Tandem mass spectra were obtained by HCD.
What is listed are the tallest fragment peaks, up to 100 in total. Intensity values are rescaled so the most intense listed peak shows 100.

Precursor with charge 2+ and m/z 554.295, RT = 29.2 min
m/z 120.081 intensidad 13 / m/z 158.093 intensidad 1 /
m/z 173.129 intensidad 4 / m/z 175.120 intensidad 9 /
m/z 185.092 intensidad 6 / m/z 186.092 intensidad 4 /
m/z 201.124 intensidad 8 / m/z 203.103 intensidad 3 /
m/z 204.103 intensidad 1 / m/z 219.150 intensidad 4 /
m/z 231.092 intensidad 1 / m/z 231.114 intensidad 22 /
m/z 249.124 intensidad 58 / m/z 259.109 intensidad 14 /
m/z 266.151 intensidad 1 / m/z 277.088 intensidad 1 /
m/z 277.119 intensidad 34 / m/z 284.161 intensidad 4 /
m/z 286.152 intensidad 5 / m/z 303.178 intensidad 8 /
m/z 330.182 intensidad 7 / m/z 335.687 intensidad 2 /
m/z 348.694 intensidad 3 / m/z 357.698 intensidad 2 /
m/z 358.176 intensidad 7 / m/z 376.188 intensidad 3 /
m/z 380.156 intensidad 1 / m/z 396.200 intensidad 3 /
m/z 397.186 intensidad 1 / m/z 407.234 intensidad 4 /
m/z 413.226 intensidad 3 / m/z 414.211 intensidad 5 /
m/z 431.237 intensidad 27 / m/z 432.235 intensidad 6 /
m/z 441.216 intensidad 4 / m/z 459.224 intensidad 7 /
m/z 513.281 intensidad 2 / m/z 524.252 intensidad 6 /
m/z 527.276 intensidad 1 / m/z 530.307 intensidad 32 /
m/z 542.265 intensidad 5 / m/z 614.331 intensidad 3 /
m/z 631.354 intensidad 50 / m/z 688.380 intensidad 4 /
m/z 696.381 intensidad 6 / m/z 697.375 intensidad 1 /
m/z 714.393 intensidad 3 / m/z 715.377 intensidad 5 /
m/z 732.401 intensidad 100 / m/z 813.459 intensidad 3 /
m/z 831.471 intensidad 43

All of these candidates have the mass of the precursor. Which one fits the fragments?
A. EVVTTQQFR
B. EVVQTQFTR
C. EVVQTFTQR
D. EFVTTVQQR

Final answer: D, EFVTTVQQR. b and y ions matched in the spectrum: 1 for A, 1 for B, 2 for C and 9 for D.

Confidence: very high, 99%
Peaks accounted for: [(120.08, "imm F"), (158.09, "y(1)-NH3+"), (173.13, "int VT-CO"), (175.12, "y(1)+"), (185.09, "int TT-H2O"), (201.12, "int VT"), (203.10, "int TT"), (249.12, "a(2)+"), (259.11, "b(2)-H2O+"), (277.12, "b(2)+"), (286.15, "y(2)-NH3+"), (303.18, "y(2)+"), (357.70, "y(6)-H2O++"), (358.18, "b(3)-H2O+"), (376.19, "b(3)+"), (407.23, "y(7)-H2O++"), (413.23, "y(3)-H2O+"), (414.21, "y(3)-NH3+"), (431.24, "y(3)+"), (459.22, "b(4)-H2O+"), (513.28, "y(4)-NH3+"), (530.31, "y(4)+"), (614.33, "y(5)-NH3+"), (631.35, "y(5)+"), (714.39, "y(6)-H2O+"), (715.38, "y(6)-NH3+"), (732.40, "y(6)+"), (813.46, "y(7)-H2O+"), (831.47, "y(7)+")]